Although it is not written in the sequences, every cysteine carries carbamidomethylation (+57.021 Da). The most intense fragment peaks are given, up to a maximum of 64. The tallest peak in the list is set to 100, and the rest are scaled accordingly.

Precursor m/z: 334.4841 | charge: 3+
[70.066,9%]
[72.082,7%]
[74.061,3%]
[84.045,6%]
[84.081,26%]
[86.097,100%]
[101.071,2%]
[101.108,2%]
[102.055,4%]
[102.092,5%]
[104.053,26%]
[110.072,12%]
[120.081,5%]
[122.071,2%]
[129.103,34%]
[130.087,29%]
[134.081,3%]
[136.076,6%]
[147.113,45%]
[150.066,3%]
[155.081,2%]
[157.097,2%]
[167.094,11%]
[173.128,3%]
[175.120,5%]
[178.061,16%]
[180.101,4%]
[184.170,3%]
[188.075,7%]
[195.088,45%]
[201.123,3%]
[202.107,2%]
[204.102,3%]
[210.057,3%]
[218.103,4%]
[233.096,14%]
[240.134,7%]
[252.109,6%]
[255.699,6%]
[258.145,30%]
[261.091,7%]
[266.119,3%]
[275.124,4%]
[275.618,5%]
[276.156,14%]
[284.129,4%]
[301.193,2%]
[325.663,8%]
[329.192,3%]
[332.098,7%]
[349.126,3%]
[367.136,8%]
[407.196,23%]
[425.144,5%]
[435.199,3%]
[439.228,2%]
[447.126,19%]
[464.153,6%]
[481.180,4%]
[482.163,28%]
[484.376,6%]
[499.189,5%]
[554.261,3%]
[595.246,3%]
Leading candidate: GHGDDIMEK (prob. 0.99)
Formula: C40H64N12O16S
Calculated monoisotopic mass: 1000.4284 Da
Mass error: +2.1 ppm
Intensity explained: 73%
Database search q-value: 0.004
Protein's organism: Caenorhabditis elegans
Order taken from the database: G1-H2
Interpreted peaks: y1^2 74.061, imm E-H2O 84.045, imm K-NH3 84.081, imm L/I 86.097, imm K 101.108, imm E 102.055, imm M 104.053, imm H 110.072, y1-H2O 129.103, y1-NH3 130.087, y1 147.113, a2 167.094, b2 195.088, y3^2 204.102, internal-ME-CO 233.096, b3 252.109, y2-H2O 258.145, internal-ME 261.091, y2 276.156, b4-H2O 349.126, b4 367.136, y3 407.196, internal-HGDD 425.144, b5-H2O 464.153, b5 482.163, b6 595.246

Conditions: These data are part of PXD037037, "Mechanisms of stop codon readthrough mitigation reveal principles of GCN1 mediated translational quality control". The study's record names Caenorhabditis elegans and Homo sapiens. Protease used: trypsin. How were the spectra acquired? On Q Exactive HF, using HCD.